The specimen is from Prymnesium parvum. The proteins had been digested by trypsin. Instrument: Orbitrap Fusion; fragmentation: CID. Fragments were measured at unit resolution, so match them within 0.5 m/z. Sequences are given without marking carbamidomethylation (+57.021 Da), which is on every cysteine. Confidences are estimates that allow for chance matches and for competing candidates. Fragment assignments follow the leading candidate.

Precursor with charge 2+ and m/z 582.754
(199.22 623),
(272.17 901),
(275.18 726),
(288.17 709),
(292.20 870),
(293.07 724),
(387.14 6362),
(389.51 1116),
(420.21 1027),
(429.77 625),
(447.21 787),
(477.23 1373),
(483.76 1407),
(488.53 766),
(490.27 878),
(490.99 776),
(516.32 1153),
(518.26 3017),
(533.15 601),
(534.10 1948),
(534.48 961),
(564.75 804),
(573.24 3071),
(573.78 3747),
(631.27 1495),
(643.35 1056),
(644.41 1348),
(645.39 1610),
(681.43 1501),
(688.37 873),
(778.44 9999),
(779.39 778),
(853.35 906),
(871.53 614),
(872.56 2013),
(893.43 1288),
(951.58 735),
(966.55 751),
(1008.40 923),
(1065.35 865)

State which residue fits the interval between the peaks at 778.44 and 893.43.
The gap amounts to 114.99; the matching residue is aspartate (D) at residue mass 115.03.

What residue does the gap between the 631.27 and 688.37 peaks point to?
The observed gap, 57.10, agrees with the residue mass of glycine (G), 57.02.

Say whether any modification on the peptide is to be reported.
No.

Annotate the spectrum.
420.21 y4
477.23 y5
681.43 y7
778.44 y8
893.43 y9
447.21 y9^2+
1008.40 y10
1065.35 y11
533.15 y11^2+
272.17 b3
387.14 b4
631.27 b6
688.37 b7
288.17 y2-H2O
573.78 prec-H2O^2+
779.39 y8 13C

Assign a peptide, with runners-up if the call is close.
1) VGDDPFGGGGMR (0.99)

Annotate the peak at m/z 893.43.
Ion: y9. m/z: 893.43. Corresponds to the last 9 residues (DPFGGGGMR), charge 1+.

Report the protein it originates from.
Uncharacterized protein (AB1Y20_017093, A0AB34ICJ8), residues 37 to 48.

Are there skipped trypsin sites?
It has none.

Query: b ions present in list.
b3, b4, b6 and b7.